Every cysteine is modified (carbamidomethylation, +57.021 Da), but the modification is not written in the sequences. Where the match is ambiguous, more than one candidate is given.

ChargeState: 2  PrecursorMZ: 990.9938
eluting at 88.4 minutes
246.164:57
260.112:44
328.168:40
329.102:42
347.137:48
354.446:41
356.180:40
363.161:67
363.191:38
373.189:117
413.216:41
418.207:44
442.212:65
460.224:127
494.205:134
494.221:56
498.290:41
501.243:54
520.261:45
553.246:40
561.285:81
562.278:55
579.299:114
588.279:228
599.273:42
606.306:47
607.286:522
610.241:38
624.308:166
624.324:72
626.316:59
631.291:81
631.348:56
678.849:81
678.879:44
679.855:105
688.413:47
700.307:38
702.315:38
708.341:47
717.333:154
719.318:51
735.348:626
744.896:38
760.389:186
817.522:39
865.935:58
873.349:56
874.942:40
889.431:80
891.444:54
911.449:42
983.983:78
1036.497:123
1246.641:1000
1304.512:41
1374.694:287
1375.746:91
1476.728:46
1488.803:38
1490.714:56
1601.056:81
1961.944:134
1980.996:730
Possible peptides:
1) FSQMLQPIFEEASNIAR - confident, 99%
Molecular formula: C88H137N23O27S; Theoretical neutral mass: 1979.9775 Da; Precursor error: -2.2 ppm; Share of listed intensity explained: 49%; Backbone bonds with an ion: 8 of 16; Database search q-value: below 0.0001; Neutral mass: 1979.973 Da; Order taken from the database: F1-Q3, P7-I8, A12-R17
Identified fragments: 1246.641 -> y11+, 735.348 -> b6+, 607.286 -> b5+, 1374.694 -> y12+, 760.389 -> y7+, 717.333 -> b6-H2O+, 494.205 -> b4+, 1036.497 -> y9+, 373.189 -> internal QML, 678.849 -> y12-H2O++, 889.431 -> y8+, 363.161 -> b3+, 631.348 -> y6+, 501.243 -> internal QMLQ, 347.137 -> internal SQM

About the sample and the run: The protein sample was treated with trypsin for digestion. Measured on timsTOF Pro.